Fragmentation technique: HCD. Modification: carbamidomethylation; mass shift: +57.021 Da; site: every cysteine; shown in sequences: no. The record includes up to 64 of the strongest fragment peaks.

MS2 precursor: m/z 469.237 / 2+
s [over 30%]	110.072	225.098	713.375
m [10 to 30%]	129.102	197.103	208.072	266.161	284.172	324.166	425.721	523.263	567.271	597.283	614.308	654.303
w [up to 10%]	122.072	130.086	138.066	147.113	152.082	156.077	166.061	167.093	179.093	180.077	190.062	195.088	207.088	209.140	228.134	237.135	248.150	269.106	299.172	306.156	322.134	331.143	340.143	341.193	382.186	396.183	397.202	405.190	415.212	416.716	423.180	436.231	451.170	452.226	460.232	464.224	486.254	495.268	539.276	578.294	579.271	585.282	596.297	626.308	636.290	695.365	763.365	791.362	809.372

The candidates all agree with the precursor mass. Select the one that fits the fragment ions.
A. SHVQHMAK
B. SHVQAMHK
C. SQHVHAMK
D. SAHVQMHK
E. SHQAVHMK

Best fit: B

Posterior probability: 0.99
Fragment matches:
110.072 → Imm-H
129.102 → y_1-H2O+
130.086 → y_1-NH3+
147.113 → y_1+
197.103 → a_2+
207.088 → b_2-H2O+
209.140 → int. HV-CO
225.098 → b_2+
228.134 → int. VQ
237.135 → int. HV
266.161 → y_2-H2O+
269.106 → int. MH
284.172 → y_2+
299.172 → int. VQA
306.156 → b_3-H2O+
324.166 → b_3+
331.143 → int. QAM
340.143 → int. AMH
396.183 → b_7++
397.202 → y_3-H2O+
415.212 → y_3+
425.721 → y_7++
436.231 → int. HVQA
452.226 → b_4+
460.232 → prec-H2O++
486.254 → y_4+
495.268 → a_5+
523.263 → b_5+
597.283 → y_5-NH3+
614.308 → y_5+
626.308 → a_6+
636.290 → b_6-H2O+
654.303 → b_6+
713.375 → y_6+
763.365 → a_7+
791.362 → b_7+